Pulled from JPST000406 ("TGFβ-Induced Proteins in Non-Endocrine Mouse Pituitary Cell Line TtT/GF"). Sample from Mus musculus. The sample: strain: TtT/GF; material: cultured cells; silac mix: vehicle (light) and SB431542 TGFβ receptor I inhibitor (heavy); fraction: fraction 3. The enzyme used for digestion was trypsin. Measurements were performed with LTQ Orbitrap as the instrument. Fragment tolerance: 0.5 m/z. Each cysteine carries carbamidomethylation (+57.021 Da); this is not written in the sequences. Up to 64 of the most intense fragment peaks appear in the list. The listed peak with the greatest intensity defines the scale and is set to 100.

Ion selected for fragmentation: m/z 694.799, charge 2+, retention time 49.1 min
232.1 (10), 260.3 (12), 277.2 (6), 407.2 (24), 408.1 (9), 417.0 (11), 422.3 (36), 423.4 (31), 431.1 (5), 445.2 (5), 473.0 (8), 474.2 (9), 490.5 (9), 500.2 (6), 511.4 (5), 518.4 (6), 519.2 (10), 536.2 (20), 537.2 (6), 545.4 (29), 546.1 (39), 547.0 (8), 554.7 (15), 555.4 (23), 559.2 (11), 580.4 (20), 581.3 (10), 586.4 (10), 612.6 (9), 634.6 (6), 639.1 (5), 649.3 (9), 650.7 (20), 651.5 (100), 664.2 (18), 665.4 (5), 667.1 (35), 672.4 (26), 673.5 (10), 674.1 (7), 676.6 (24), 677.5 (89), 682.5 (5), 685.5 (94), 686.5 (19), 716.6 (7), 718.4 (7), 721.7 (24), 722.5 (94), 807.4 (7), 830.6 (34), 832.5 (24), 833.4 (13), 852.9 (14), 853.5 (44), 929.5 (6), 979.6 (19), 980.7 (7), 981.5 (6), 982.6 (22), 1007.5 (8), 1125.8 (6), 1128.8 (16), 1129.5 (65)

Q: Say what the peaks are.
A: 722.5: y6; 685.5: p-H2O++; 1129.5: y9; 853.5: y7; 667.1: b5; 407.2: b3; 982.6: y8; 536.2: b4; 260.3: b2; 232.1: a2; 408.1: b3 13C; 649.3: b5-H2O; 1007.5: b8; 537.2: b4 13C; 518.4: b4-H2O; 511.4: y4

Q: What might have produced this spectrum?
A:
  CVFEMPNENDK[Label:13C(6)]	99%